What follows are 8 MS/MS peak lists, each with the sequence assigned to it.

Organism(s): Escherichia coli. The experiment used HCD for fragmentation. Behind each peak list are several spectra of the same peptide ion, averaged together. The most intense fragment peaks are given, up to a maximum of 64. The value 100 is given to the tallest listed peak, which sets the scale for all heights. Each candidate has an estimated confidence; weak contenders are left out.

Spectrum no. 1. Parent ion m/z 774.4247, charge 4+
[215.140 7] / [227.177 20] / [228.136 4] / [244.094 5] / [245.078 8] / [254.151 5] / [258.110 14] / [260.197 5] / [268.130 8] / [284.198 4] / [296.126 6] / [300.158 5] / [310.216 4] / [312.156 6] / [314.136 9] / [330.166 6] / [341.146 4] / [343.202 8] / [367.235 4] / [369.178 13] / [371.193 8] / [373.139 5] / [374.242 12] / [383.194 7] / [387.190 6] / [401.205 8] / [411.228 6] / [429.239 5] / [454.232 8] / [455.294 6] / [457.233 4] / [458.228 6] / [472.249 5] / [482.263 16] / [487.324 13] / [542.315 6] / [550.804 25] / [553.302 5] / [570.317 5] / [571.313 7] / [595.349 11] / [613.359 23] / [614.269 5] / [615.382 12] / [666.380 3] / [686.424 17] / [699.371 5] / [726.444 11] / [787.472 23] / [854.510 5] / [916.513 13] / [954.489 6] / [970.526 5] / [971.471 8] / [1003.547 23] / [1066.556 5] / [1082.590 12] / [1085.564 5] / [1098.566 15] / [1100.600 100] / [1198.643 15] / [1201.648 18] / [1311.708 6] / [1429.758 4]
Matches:
  IIDLSAIQ(+0.98)DEVILVAADLTPSETAQLNLK [0.99]
Explained intensity: 70%; Residues the ladder does not order: D3-L4, Q8-I12, L13-A16, D17-L18, L28-K29
Fragment ions:
[215.140 7] (int(LT)) / [227.177 20] (b2) / [228.136 4] (int(LN)) / [244.094 5] (?) / [245.078 8] (int(Q(+0.98)D)) / [254.151 5] (?) / [258.110 14] (int(AAD)) / [260.197 5] (y2) / [268.130 8] (?) / [284.198 4] (int(LVA)) / [296.126 6] (int(PSE-18)) / [300.158 5] (int(ADL)) / [310.216 4] (?) / [312.156 6] (int(DLT-18)) / [314.136 9] (int(PSE)) / [330.166 6] (int(DLT)) / [341.146 4] (?) / [343.202 8] (?) / [367.235 4] (?) / [369.178 13] (?) / [371.193 8] (int(AADL)) / [373.139 5] (?) / [374.242 12] (y3) / [383.194 7] (?) / [387.190 6] (int(DLSA)) / [401.205 8] (int(SAIQ(+0.98))) / [411.228 6] (?) / [429.239 5] (int(IDLS)) / [454.232 8] (?) / [455.294 6] (b4) / [457.233 4] (int(DEVI)) / [458.228 6] (?) / [472.249 5] (?) / [482.263 16] (?) / [487.324 13] (y4) / [542.315 6] (b5) / [550.804 25] (y10^2) / [553.302 5] (?) / [570.317 5] (?) / [571.313 7] (?) / [595.349 11] (b6-18) / [613.359 23] (b6) / [614.269 5] (?) / [615.382 12] (y5) / [666.380 3] (?) / [686.424 17] (y6) / [699.371 5] (?) / [726.444 11] (b7) / [787.472 23] (y7) / [854.510 5] (?) / [916.513 13] (y8) / [954.489 6] (?) / [970.526 5] (?) / [971.471 8] (?) / [1003.547 23] (y9) / [1066.556 5] (?) / [1082.590 12] (y10-18) / [1085.564 5] (?) / [1098.566 15] (?) / [1100.600 100] (y10) / [1198.643 15] (?) / [1201.648 18] (y11) / [1311.708 6] (b12) / [1429.758 4] (y13)

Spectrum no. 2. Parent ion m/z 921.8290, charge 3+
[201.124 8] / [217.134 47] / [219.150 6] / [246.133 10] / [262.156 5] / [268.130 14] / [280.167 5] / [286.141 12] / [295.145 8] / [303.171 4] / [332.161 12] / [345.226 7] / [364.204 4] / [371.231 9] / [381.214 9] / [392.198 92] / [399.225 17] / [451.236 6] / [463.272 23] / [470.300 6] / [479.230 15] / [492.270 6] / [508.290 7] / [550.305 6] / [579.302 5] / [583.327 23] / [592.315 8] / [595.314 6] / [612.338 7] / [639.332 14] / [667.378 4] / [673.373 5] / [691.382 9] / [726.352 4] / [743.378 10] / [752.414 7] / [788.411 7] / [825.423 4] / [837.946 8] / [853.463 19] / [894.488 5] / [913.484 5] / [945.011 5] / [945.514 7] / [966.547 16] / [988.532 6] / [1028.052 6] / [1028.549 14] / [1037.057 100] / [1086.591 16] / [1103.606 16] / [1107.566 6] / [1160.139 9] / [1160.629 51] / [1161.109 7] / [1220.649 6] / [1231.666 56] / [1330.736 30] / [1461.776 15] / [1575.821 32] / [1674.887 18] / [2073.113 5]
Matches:
  ISPFFVPSTIVNMVAGHLTIMYGLR [0.99]
Explained intensity: 75%; Residues the ladder does not order: I1-S2, P3-F5, G23-R25
Fragment ions:
[201.124 8] (b2) / [217.134 47] (?) / [219.150 6] (?) / [246.133 10] (y4-17^2) / [262.156 5] (?) / [268.130 14] (int(PST-18)) / [280.167 5] (b3-18) / [286.141 12] (int(PST)) / [295.145 8] (int(FF)) / [303.171 4] (?) / [332.161 12] (int(SPF)) / [345.226 7] (y3) / [364.204 4] (?) / [371.231 9] (?) / [381.214 9] (?) / [392.198 92] (int(PFF)) / [399.225 17] (int(PSTI)) / [451.236 6] (?) / [463.272 23] (?) / [470.300 6] (?) / [479.230 15] (int(SPFF)) / [492.270 6] (?) / [508.290 7] (y4) / [550.305 6] (?) / [579.302 5] (?) / [583.327 23] (?) / [592.315 8] (b5) / [595.314 6] (?) / [612.338 7] (int(PSTIVN)) / [639.332 14] (y5) / [667.378 4] (?) / [673.373 5] (b6-18) / [691.382 9] (b6) / [726.352 4] (?) / [743.378 10] (?) / [752.414 7] (y6) / [788.411 7] (?) / [825.423 4] (?) / [837.946 8] (y15^2) / [853.463 19] (y7) / [894.488 5] (y16^2) / [913.484 5] (?) / [945.011 5] (y17^2) / [945.514 7] (y17^2 M+1) / [966.547 16] (y8) / [988.532 6] (y18^2) / [1028.052 6] (y19-18^2) / [1028.549 14] (y19-17^2) / [1037.057 100] (y19^2) / [1086.591 16] (y20^2) / [1103.606 16] (y9) / [1107.566 6] (?) / [1160.139 9] (?) / [1160.629 51] (y10) / [1161.109 7] (?) / [1220.649 6] (?) / [1231.666 56] (y11) / [1330.736 30] (y12) / [1461.776 15] (y13) / [1575.821 32] (y14) / [1674.887 18] (y15) / [2073.113 5] (y19)

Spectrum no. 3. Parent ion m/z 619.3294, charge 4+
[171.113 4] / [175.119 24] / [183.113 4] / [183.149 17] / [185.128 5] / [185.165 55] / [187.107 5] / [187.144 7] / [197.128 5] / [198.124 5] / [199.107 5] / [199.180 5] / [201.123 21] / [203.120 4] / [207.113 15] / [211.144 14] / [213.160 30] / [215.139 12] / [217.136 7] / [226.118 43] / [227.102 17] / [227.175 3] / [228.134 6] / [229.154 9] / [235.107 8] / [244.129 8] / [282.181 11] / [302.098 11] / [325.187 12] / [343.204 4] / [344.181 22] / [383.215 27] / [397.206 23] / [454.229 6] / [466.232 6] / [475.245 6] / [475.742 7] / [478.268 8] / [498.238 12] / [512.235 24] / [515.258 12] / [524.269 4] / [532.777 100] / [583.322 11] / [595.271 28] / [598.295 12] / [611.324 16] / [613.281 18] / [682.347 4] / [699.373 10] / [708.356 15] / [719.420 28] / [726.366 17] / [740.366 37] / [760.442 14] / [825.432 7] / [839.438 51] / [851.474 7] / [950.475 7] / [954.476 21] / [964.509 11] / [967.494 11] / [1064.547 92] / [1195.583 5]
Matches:
  IVPLADDTILDLMPQVEIDAHR [0.99]
Explained intensity: 69%; Residues the ladder does not order: I1-V2, P3-T8, I9-L12, A20-H21
Fragment ions:
[171.113 4] (?) / [175.119 24] (y1) / [183.113 4] (?) / [183.149 17] (int(PL-28)) / [185.128 5] (int(LA)) / [185.165 55] (a2) / [187.107 5] (?) / [187.144 7] (int(TI-28)) / [197.128 5] (int(VP)) / [198.124 5] (int(PQ-28)) / [199.107 5] (?) / [199.180 5] (int(IL-28)) / [201.123 21] (?) / [203.120 4] (?) / [207.113 15] (?) / [211.144 14] (int(PL)) / [213.160 30] (b2) / [215.139 12] (int(TI)) / [217.136 7] (?) / [226.118 43] (int(PQ)) / [227.102 17] (?) / [227.175 3] (int(IL)) / [228.134 6] (int(QV)) / [229.154 9] (?) / [235.107 8] (?) / [244.129 8] (?) / [282.181 11] (int(PLA)) / [302.098 11] (int(ADD)) / [325.187 12] (int(PQV)) / [343.204 4] (?) / [344.181 22] (?) / [383.215 27] (y3) / [397.206 23] (int(PLAD)) / [454.229 6] (int(PQVE)) / [466.232 6] (?) / [475.245 6] (?) / [475.742 7] (y8-17^2) / [478.268 8] (?) / [498.238 12] (y4) / [512.235 24] (int(PLADD)) / [515.258 12] (?) / [524.269 4] (y9-17^2) / [532.777 100] (y9^2) / [583.322 11] (?) / [595.271 28] (?) / [598.295 12] (y10^2) / [611.324 16] (y5) / [613.281 18] (int(PLADDT)) / [682.347 4] (int(PQVEID)) / [699.373 10] (?) / [708.356 15] (?) / [719.420 28] (?) / [726.366 17] (?) / [740.366 37] (y6) / [760.442 14] (?) / [825.432 7] (b8) / [839.438 51] (y7) / [851.474 7] (?) / [950.475 7] (y8-17) / [954.476 21] (?) / [964.509 11] (?) / [967.494 11] (y8) / [1064.547 92] (y9) / [1195.583 5] (y10)

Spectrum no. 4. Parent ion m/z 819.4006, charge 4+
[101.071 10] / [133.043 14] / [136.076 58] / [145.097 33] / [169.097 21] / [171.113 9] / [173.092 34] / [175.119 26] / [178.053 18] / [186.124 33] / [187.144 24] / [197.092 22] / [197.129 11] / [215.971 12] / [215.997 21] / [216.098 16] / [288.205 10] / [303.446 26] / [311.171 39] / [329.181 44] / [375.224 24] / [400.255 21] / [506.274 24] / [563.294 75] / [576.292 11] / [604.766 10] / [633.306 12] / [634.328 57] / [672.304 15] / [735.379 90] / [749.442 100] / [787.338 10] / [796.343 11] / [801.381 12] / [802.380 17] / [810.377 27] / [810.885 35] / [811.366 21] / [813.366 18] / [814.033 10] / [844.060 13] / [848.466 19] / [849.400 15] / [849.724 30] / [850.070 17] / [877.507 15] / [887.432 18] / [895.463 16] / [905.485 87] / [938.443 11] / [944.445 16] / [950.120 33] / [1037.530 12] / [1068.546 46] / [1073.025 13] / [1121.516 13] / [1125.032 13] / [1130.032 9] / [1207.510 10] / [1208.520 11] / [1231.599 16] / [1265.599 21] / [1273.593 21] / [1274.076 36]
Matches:
  ITNVSTISSNNGC(+57.02)HPGGLTVNNC(+57.02)QPAGHVLR [0.90]
Explained intensity: 33%; Residues the ladder does not order: I1-N3, V4-I7, S8-H14, P15-V20, P25-V29
Fragment ions:
[101.071 10] (imm(Q)) / [133.043 14] (imm(C(cam))) / [136.076 58] (?) / [145.097 33] (?) / [169.097 21] (?) / [171.113 9] (?) / [173.092 34] (?) / [175.119 26] (y1) / [178.053 18] (?) / [186.124 33] (?) / [187.144 24] (a2) / [197.092 22] (?) / [197.129 11] (b2-18) / [215.971 12] (?) / [215.997 21] (?) / [216.098 16] (?) / [288.205 10] (y2) / [303.446 26] (?) / [311.171 39] (b3-18) / [329.181 44] (b3) / [375.224 24] (y7^2) / [400.255 21] (?) / [506.274 24] (?) / [563.294 75] (?) / [576.292 11] (y10^2) / [604.766 10] (?) / [633.306 12] (y11^2) / [634.328 57] (?) / [672.304 15] (?) / [735.379 90] (?) / [749.442 100] (y7) / [787.338 10] (?) / [796.343 11] (?) / [801.381 12] (?) / [802.380 17] (?) / [810.377 27] (?) / [810.885 35] (?) / [811.366 21] (b16-18^2) / [813.366 18] (?) / [814.033 10] (?) / [844.060 13] (?) / [848.466 19] (?) / [849.400 15] (y24^3) / [849.724 30] (y24^3 M+1) / [850.070 17] (y24^3 M+2) / [877.507 15] (y8) / [887.432 18] (?) / [895.463 16] (y17^2) / [905.485 87] (?) / [938.443 11] (?) / [944.445 16] (?) / [950.120 33] (?) / [1037.530 12] (y9) / [1068.546 46] (?) / [1073.025 13] (?) / [1121.516 13] (?) / [1125.032 13] (?) / [1130.032 9] (?) / [1207.510 10] (?) / [1208.520 11] (?) / [1231.599 16] (?) / [1265.599 21] (y11) / [1273.593 21] (y24^2) / [1274.076 36] (y24^2 M+1)

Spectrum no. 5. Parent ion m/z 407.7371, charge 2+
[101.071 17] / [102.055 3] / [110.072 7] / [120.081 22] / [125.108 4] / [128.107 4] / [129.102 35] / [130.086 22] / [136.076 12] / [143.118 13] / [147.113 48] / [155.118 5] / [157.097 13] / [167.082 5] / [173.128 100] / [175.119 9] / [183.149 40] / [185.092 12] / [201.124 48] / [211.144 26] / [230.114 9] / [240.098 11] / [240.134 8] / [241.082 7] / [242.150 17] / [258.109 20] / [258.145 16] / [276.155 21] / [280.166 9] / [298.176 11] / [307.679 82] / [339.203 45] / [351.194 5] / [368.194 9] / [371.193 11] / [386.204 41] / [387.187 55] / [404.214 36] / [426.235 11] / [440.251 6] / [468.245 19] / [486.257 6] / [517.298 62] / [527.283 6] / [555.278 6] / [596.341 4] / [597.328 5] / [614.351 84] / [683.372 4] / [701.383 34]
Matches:
  ISPLQEK [0.99]
Explained intensity: 89%; Residues the ladder does not order: none
Fragment ions:
[101.071 17] (imm(Q)) / [102.055 3] (imm(E)) / [110.072 7] (?) / [120.081 22] (?) / [125.108 4] (?) / [128.107 4] (?) / [129.102 35] (y1-18) / [130.086 22] (y1-17) / [136.076 12] (?) / [143.118 13] (?) / [147.113 48] (y1) / [155.118 5] (?) / [157.097 13] (int(SP-28)) / [167.082 5] (int(SP-18)) / [173.128 100] (a2) / [175.119 9] (?) / [183.149 40] (int(PL-28)) / [185.092 12] (int(SP)) / [201.124 48] (b2) / [211.144 26] (int(PL)) / [230.114 9] (int(QE-28)) / [240.098 11] (int(QE-18)) / [240.134 8] (?) / [241.082 7] (?) / [242.150 17] (int(LQ)) / [258.109 20] (int(QE)) / [258.145 16] (y2-18) / [276.155 21] (y2) / [280.166 9] (b3-18) / [298.176 11] (b3) / [307.679 82] (y5^2) / [339.203 45] (int(PLQ)) / [351.194 5] (y6^2) / [368.194 9] (?) / [371.193 11] (int(LQE)) / [386.204 41] (y3-18) / [387.187 55] (y3-17) / [404.214 36] (y3) / [426.235 11] (int(SPLQ)) / [440.251 6] (?) / [468.245 19] (int(PLQE)) / [486.257 6] (?) / [517.298 62] (y4) / [527.283 6] (?) / [555.278 6] (?) / [596.341 4] (y5-18) / [597.328 5] (y5-17) / [614.351 84] (y5) / [683.372 4] (y6-18) / [701.383 34] (y6)

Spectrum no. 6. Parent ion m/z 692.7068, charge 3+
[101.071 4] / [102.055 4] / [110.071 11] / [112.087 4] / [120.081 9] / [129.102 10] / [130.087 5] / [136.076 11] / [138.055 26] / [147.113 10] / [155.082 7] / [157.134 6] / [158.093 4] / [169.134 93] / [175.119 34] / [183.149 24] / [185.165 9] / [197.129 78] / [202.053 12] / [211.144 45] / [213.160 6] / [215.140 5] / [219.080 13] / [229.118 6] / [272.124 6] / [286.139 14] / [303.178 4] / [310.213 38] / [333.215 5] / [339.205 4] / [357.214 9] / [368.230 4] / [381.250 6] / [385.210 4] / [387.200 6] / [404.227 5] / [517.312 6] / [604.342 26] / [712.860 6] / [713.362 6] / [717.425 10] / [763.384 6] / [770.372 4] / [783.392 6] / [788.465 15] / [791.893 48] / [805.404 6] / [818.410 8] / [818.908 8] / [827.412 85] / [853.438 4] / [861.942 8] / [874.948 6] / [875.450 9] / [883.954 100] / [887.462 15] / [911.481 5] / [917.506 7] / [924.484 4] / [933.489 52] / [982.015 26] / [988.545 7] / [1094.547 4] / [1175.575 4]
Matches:
  IPVIAGTGANATAEAISLTQR + a sodium ion in place of a proton (+21.982 Da) (site open) [0.99]
Fragment ions:
[101.071 4] (imm(Q)) / [102.055 4] (?) / [110.071 11] (?) / [112.087 4] (imm(R-17)) / [120.081 9] (?) / [129.102 10] (?) / [130.087 5] (?) / [136.076 11] (?) / [138.055 26] (?) / [147.113 10] (?) / [155.082 7] (?) / [157.134 6] (?) / [158.093 4] (y1-17) / [169.134 93] (int(PV-28)) / [175.119 34] (y1) / [183.149 24] (a2) / [185.165 9] (int(VI-28)) / [197.129 78] (int(PV)) / [202.053 12] (?) / [211.144 45] (b2) / [213.160 6] (int(VI)) / [215.140 5] (int(LT)) / [219.080 13] (?) / [229.118 6] (?) / [272.124 6] (?) / [286.139 14] (?) / [303.178 4] (y2) / [310.213 38] (b3) / [333.215 5] (?) / [339.205 4] (?) / [357.214 9] (?) / [368.230 4] (?) / [381.250 6] (int(PVIA)) / [385.210 4] (?) / [387.200 6] (y3-17) / [404.227 5] (y3) / [517.312 6] (y4) / [604.342 26] (y5) / [712.860 6] (y14^2) / [713.362 6] (y14^2 M+1) / [717.425 10] (y6) / [763.384 6] (y15^2) / [770.372 4] (?) / [783.392 6] (?) / [788.465 15] (y7) / [791.893 48] (y16^2) / [805.404 6] (?) / [818.410 8] (y17-18^2) / [818.908 8] (y17-18^2 M+1) / [827.412 85] (y17^2) / [853.438 4] (?) / [861.942 8] (?) / [874.948 6] (y18-18^2) / [875.450 9] (y18-17^2) / [883.954 100] (y18^2) / [887.462 15] (?) / [911.481 5] (?) / [917.506 7] (?) / [924.484 4] (y19-18^2) / [933.489 52] (y19^2) / [982.015 26] (y20^2) / [988.545 7] (?) / [1094.547 4] (y10-17) / [1175.575 4] (?)

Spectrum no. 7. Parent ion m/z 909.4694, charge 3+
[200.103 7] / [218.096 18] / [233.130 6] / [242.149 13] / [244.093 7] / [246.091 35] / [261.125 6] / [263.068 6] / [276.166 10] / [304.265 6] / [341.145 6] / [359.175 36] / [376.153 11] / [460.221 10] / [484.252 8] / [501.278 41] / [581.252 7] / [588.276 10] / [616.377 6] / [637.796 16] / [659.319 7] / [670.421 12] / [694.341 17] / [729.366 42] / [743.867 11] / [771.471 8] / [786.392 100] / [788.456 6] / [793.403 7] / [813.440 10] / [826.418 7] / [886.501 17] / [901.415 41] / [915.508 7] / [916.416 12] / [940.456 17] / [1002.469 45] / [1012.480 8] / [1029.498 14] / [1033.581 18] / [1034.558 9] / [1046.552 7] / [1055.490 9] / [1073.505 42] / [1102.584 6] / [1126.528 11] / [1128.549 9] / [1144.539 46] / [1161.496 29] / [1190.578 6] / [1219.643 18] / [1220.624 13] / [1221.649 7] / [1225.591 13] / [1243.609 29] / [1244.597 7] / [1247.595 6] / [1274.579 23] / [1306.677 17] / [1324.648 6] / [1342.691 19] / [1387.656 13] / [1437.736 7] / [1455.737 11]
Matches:
  IGHFELNEPAAQISWFDTPLALTR [0.90]
Explained intensity: 12%; Residues the ladder does not order: I1-E8, P9-I13, P19-L22, T23-R24
Fragment ions:
[200.103 7] (?) / [218.096 18] (?) / [233.130 6] (?) / [242.149 13] (?) / [244.093 7] (?) / [246.091 35] (?) / [261.125 6] (?) / [263.068 6] (?) / [276.166 10] (y2) / [304.265 6] (?) / [341.145 6] (?) / [359.175 36] (?) / [376.153 11] (?) / [460.221 10] (?) / [484.252 8] (?) / [501.278 41] (?) / [581.252 7] (?) / [588.276 10] (?) / [616.377 6] (?) / [637.796 16] (?) / [659.319 7] (?) / [670.421 12] (y6) / [694.341 17] (?) / [729.366 42] (?) / [743.867 11] (?) / [771.471 8] (y7) / [786.392 100] (?) / [788.456 6] (?) / [793.403 7] (b7-18) / [813.440 10] (?) / [826.418 7] (?) / [886.501 17] (y8) / [901.415 41] (?) / [915.508 7] (?) / [916.416 12] (?) / [940.456 17] (b8) / [1002.469 45] (?) / [1012.480 8] (?) / [1029.498 14] (?) / [1033.581 18] (y9) / [1034.558 9] (?) / [1046.552 7] (?) / [1055.490 9] (?) / [1073.505 42] (?) / [1102.584 6] (?) / [1126.528 11] (?) / [1128.549 9] (?) / [1144.539 46] (?) / [1161.496 29] (?) / [1190.578 6] (?) / [1219.643 18] (y10) / [1220.624 13] (?) / [1221.649 7] (?) / [1225.591 13] (?) / [1243.609 29] (?) / [1244.597 7] (?) / [1247.595 6] (?) / [1274.579 23] (?) / [1306.677 17] (y11) / [1324.648 6] (?) / [1342.691 19] (?) / [1387.656 13] (?) / [1437.736 7] (?) / [1455.737 11] (?)

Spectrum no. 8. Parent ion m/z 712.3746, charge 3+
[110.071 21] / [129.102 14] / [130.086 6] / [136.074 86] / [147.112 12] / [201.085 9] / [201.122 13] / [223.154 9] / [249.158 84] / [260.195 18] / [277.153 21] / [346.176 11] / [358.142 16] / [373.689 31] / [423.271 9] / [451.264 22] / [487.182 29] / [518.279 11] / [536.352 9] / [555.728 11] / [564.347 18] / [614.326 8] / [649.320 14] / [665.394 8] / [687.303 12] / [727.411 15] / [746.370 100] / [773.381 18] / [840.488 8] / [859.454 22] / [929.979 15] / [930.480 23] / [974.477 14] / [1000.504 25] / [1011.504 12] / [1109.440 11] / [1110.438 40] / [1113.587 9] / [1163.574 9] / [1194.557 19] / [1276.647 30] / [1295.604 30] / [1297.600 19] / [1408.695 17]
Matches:
  IYSLLHLTGYDLPMEELK [0.99]
Explained intensity: 78%; Residues the ladder does not order: S3-L5, G9-Y10
Fragment ions:
[110.071 21] (imm(H)) / [129.102 14] (y1-18) / [130.086 6] (y1-17) / [136.074 86] (imm(Y)) / [147.112 12] (y1) / [201.085 9] (?) / [201.122 13] (int(SL)) / [223.154 9] (?) / [249.158 84] (a2) / [260.195 18] (y2) / [277.153 21] (b2) / [346.176 11] (b3-18) / [358.142 16] (int(PME)) / [373.689 31] (y6^2) / [423.271 9] (?) / [451.264 22] (int(SLLH)) / [487.182 29] (int(PMEE)) / [518.279 11] (y4) / [536.352 9] (?) / [555.728 11] (?) / [564.347 18] (?) / [614.326 8] (?) / [649.320 14] (y5) / [665.394 8] (?) / [687.303 12] (?) / [727.411 15] (b6) / [746.370 100] (y6) / [773.381 18] (y13^2) / [840.488 8] (b7) / [859.454 22] (y7) / [929.979 15] (y16^2) / [930.480 23] (y16^2 M+1) / [974.477 14] (y8) / [1000.504 25] (?) / [1011.504 12] (y17^2) / [1109.440 11] (?) / [1110.438 40] (?) / [1113.587 9] (?) / [1163.574 9] (?) / [1194.557 19] (y10) / [1276.647 30] (b11) / [1295.604 30] (y11) / [1297.600 19] (?) / [1408.695 17] (y12)